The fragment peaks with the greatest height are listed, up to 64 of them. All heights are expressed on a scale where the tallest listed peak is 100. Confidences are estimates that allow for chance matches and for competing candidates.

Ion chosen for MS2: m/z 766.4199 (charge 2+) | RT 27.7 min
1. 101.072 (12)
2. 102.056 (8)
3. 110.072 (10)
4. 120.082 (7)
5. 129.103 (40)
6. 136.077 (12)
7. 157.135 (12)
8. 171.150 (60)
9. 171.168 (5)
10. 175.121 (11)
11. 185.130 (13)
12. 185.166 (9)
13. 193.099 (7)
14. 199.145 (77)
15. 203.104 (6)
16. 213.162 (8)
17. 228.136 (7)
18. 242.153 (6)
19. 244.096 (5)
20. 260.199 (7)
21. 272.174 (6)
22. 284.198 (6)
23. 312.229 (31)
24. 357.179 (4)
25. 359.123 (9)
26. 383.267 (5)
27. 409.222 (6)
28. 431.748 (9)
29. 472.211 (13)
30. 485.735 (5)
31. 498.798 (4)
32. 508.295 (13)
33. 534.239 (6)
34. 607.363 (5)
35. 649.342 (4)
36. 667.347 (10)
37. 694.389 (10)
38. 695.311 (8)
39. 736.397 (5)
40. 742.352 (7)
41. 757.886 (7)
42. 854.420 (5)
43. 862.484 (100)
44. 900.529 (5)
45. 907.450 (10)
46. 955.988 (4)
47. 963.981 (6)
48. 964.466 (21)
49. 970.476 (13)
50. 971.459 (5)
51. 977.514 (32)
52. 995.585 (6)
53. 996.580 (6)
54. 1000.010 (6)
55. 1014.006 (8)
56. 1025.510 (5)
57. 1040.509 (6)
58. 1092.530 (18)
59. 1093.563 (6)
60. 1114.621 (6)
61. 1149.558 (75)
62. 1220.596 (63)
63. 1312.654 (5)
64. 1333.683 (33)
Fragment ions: 175.12 y1 +R | 409.22 y3 +YA | 508.30 y4 +V | 607.36 y5 +V | 694.39 y6 +S | 862.48 y8 +PA | 431.75 y8++ | 977.51 y9 +D | 1092.53 y10 +D | 1149.56 y11 +G | 1220.60 y12 +A | 1333.68 y13 +L | 667.35 y13++ | 199.15 b2 +VV | 312.23 b3 +L | 383.27 b4 +A | 907.45 b10-H2O | 171.15 a2 | 157.14 LA-CO internal | 185.13 LA internal | 185.17 VL-CO internal | 213.16 VL internal | 242.15 LAG internal | 244.10 AGD internal | 284.20 VLA internal | 357.18 LAGD internal | 359.12 AGDD internal | 136.08 immonium Y
Assignment: VVLAGDDPASVVYAR (strong)
Modifications: none
Chemical formula: C68H110N18O22
Share of listed intensity explained: 69%
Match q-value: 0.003
From protein: Bifunctional protein FolD (folD, A0A1M6I5N1)
Measured neutral mass: 1530.825 Da
Peptide ends: one end was not made by the enzyme

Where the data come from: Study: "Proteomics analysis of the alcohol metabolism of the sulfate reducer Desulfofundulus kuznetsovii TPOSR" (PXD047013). In terms of species, the sample is from Desulfofundulus sp. TPOSR. Recorded for this sample: strain: TPOSR (DSM 110707); genome: GCF_011393055.1; material: cells; treatment: methanol (20 mM) as electron donor; time: mid-exponential phase. Protease: trypsin. Acquired on Orbitrap Exploris 480 with HCD.